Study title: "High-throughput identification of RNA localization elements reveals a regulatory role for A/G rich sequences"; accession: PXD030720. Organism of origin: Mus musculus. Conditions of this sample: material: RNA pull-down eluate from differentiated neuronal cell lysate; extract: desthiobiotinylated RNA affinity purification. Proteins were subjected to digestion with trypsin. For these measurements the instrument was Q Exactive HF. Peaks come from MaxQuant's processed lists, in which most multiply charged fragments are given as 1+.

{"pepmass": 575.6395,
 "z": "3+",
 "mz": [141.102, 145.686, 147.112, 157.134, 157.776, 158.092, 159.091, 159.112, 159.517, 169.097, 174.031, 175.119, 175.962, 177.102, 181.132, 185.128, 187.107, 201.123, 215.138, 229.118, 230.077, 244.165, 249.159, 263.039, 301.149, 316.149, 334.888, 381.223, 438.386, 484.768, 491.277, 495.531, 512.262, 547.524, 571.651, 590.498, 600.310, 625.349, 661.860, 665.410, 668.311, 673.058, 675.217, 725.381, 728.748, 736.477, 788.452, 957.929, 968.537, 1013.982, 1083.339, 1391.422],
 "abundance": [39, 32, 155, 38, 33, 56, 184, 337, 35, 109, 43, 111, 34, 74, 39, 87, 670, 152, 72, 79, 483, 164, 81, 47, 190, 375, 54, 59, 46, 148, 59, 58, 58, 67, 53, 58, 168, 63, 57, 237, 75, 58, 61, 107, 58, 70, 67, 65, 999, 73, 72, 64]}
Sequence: GGDVSVELPFVLMHPK - 90%
Formula: C79H125N19O22S
Calculated mass: 1723.8967 Da
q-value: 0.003
Protein's organism: Mus musculus
Residues whose order the peaks leave open: G1-D3, V4-L8, P9-V11
Annotation: 147.112 y1 | 244.165 y2 | 381.223 y3 | 512.262 y4 | 625.349 y5 | 968.537 y8 | 484.768 y8²⁺ | 230.077 b3 | 316.149 int. SVE | 725.381 int. PFVLMH